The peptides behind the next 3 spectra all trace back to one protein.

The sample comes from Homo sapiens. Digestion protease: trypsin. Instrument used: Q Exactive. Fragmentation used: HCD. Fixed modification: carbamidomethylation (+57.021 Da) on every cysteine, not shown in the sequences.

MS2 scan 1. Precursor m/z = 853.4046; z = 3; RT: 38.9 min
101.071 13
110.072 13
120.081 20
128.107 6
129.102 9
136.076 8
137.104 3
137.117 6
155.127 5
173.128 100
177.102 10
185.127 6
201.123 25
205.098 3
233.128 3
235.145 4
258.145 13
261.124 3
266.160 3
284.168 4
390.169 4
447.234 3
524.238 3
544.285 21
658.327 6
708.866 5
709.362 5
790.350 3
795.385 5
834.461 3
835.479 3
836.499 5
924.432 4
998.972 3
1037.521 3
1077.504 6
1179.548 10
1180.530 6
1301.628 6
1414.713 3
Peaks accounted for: 155.127: y1, 284.168: y2, 447.234: y3, 544.285: y4, 658.327: y5, 795.385: y6, 924.432: y7, 1037.521: y8, 1301.628: y10, 1414.713: y11, 1077.504: y18²⁺, 1179.548: y20²⁺, 201.123: b2, 258.145: b3, 137.117: y1-H2O, 266.160: y2-H2O, 998.972: b18-H2O²⁺, 173.128: a2, 177.102: internal GF-CO, 205.098: internal GF, 233.128: internal PY-CO, 261.124: internal PY, 390.169: internal PYE, 110.072: imm(H), 120.081: imm(F), 136.076: imm(Y)
Likeliest peptide: TVGFGTNNSEHITYLEHNPYEK[+8.0142], 99%

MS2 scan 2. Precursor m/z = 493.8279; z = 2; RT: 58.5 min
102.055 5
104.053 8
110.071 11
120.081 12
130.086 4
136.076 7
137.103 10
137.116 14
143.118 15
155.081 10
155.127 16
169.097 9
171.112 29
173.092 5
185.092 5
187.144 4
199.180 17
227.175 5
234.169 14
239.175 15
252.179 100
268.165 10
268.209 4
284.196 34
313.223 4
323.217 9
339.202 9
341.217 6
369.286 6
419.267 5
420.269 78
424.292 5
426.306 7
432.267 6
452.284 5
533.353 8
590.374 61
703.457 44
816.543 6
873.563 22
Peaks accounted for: 155.127: y1, 252.179: y2, 323.217: y3, 420.269: y4, 533.353: y5, 590.374: y6, 703.457: y7, 816.543: y8, 873.563: y9, 171.112: b2, 284.196: b3, 137.116: y1-H2O, 234.169: y2-H2O, 143.118: a2, 169.097: internal PA, 199.180: internal LL-CO, 227.175: internal LL, 268.165: internal GLP, 339.202: internal GLPA, 341.217: internal GLLG
Likeliest peptide: LGLLGLPAPK[+8.0142], 99%

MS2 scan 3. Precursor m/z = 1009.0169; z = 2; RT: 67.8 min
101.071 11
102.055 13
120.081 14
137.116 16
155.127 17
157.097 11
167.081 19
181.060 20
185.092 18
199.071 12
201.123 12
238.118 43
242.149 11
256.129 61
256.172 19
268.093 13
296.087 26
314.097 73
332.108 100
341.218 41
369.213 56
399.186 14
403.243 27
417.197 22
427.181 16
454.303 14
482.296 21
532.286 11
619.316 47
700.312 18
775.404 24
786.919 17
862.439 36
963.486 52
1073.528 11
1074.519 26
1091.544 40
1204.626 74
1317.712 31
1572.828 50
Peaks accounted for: 155.127: y1, 256.172: y2, 403.243: y3, 532.286: y4, 619.316: y5, 775.404: y7, 862.439: y8, 963.486: y9, 1091.544: y10, 1204.626: y11, 1317.712: y12, 1572.828: y15, 786.919: y15²⁺, 332.108: b3, 700.312: b7, 137.116: y1-H2O, 1073.528: y10-H2O, 1074.519: y10-NH3, 199.071: b2-H2O, 314.097: b3-H2O, 427.181: b4-H2O, 102.055: a1, 157.097: internal GV, 167.081: internal PS-H2O, 185.092: internal PS, 238.118: internal PSA-H2O, 242.149: internal LQ, 256.129: internal PSA, 369.213: internal LPSA, 482.296: internal PSAIL, 101.071: imm(Q), 120.081: imm(F)
Likeliest peptide: ESDLPSAILQTSGVSEFTK[+8.0142], 99%

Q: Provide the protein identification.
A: Cell division cycle 5-like protein (CDC5L, Q99459).

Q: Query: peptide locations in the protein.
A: ESDLPSAILQTSGVSEFTK (272-290), LGLLGLPAPK (478-487), TVGFGTNNSEHITYLEHNPYEK (602-623).

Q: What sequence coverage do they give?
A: The peptides include 51 of the 802 residues of the protein (6%).